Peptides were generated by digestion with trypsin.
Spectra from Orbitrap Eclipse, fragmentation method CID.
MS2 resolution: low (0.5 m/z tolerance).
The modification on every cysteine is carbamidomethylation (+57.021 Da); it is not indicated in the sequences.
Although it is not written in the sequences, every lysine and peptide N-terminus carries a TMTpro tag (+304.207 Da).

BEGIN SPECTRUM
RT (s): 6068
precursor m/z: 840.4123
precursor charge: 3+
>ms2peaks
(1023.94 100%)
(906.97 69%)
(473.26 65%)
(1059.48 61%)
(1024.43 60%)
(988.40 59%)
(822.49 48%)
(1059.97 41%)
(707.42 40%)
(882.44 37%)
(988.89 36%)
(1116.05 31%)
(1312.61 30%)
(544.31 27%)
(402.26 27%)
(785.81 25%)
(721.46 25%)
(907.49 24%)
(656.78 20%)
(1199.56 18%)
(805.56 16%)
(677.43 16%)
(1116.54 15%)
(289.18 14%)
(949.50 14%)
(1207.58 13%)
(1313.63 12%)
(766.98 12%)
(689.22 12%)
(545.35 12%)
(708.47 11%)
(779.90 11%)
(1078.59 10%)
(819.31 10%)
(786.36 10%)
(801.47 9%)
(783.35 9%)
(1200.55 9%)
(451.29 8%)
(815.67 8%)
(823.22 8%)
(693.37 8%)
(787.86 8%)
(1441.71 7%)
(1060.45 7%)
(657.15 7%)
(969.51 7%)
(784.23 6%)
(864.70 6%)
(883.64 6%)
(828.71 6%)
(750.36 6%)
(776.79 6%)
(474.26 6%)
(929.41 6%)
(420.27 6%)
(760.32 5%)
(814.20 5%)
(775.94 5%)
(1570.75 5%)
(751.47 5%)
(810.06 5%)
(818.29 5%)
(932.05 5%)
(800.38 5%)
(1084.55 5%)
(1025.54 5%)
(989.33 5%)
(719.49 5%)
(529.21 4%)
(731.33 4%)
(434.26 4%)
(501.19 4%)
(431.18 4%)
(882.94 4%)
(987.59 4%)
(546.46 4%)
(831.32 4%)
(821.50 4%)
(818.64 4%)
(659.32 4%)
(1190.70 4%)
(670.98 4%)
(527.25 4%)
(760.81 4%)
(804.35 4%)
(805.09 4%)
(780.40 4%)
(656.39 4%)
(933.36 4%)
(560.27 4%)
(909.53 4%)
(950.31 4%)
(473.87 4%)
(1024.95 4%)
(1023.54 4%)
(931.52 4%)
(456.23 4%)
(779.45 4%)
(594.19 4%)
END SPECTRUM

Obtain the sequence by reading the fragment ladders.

With m/z 840.4123 and charge 3+, the precursor has a neutral mass of 2518.215 Da.

y ions read from the C-terminal end; the starting point is water plus a proton (19.018):
y2 289.18: +270.16 = a gap that fits N + R (order open)
y3 402.26: +113.08 = L/I
y4 473.26: +71.00 = A
y5 544.31: +71.05 = A
y6 707.42: +163.11 = Y
y8 949.50: +242.08 = a gap that fits E + L/I, or N + Q (order open)
y9 1078.59: +129.09 = E
y10 1207.58: +128.99 = E
From the last y ion up to MH+: 1311.64 = an unresolved gap

b series read N-terminus first; origin at a proton (1.007):
b1 434.26: +433.25 = E with the terminal +304.21
b3 783.35: +349.09 = a gap that fits W + Y (order open)
b4 882.44: +99.09 = V
b5 969.51: +87.07 = S
b6 1084.55: +115.04 = D
b7 1199.56: +115.01 = D
b8 1312.61: +113.05 = L/I
b9 1441.71: +129.10 = E
b10 1570.75: +129.04 = E

From these steps alone: E<gap 349.09>VSDDLEE<gap 242.08>YAAL<gap 270.16>. I and L are not distinguished.

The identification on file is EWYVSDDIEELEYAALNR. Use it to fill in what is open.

The gap of 349.09 is WY, calculated 349.143.
The gap of 242.08 is LE, calculated 242.127.
The gap of 270.16 is NR, calculated 270.144.
Total: 2518.219 Da calculated, 2518.215 Da from the precursor.

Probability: 99%
Fragment matches:
  289.18 y(2)
  402.26 y(3)
  473.26 y(4)
  544.31 y(5)
  707.42 y(6)
  949.50 y(8)
  1078.59 y(9)
  1207.58 y(10)
  775.94 y(13)^2
  434.26 b(1)
  783.35 b(3)
  882.44 b(4)
  969.51 b(5)
  1084.55 b(6)
  1199.56 b(7)
  1312.61 b(8)
  656.78 b(8)^2
  1441.71 b(9)
  721.46 b(9)^2
  1570.75 b(10)
  785.81 b(10)^2
  906.97 b(12)^2
  988.40 b(13)^2
  1023.94 b(14)^2
  1059.48 b(15)^2
  1116.05 b(16)^2
  456.23 y(4)-NH3
  527.25 y(5)-NH3
  931.52 y(8)-H2O
  766.98 y(13)-H2O^2
  819.31 y(14)^2 or y(7)-NH3
  545.35 y(5) M+1
  708.47 y(6) M+1
  950.31 y(8) M+1
  1200.55 b(7) M+1
  1313.63 b(8) M+1